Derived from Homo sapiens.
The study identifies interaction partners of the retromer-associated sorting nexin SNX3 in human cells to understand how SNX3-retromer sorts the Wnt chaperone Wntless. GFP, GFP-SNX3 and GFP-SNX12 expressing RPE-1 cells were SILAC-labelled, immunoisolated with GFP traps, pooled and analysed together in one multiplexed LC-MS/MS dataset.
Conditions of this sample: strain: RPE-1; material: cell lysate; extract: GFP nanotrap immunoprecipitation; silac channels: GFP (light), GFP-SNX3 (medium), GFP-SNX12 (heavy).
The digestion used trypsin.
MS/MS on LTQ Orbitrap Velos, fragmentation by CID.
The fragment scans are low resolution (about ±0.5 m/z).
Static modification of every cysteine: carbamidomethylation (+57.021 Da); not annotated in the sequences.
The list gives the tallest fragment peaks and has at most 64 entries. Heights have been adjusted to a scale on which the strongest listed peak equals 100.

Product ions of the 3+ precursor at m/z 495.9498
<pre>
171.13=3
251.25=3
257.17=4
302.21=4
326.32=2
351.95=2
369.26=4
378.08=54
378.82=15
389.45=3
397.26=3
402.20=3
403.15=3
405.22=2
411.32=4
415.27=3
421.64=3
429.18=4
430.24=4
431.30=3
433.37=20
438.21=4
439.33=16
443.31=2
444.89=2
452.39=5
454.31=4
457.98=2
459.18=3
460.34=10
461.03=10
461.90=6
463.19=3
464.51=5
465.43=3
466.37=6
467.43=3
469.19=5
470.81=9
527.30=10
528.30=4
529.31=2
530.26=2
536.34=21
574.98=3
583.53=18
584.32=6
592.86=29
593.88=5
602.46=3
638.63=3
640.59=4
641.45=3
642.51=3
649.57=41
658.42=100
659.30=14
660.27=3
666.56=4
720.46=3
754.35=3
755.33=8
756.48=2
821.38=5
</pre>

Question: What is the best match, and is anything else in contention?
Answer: AVMLLHTHTITSR[Label:13C(6)]
Assignment confidence: very high

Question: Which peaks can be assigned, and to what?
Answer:
171.13	b2
302.21	b3
369.26	y3
415.27	b4
433.37	y11-H2O^3
439.33	y11^3
470.81	y8-H2O^2
527.30	y9-H2O^2
536.34	y9^2
583.53	y5
592.86	y10^2
649.57	y11-H2O^2
658.42	y11^2
720.46	y6
821.38	y7

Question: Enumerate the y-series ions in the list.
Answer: y3, y5, y6, y7, y9, y10 and y11.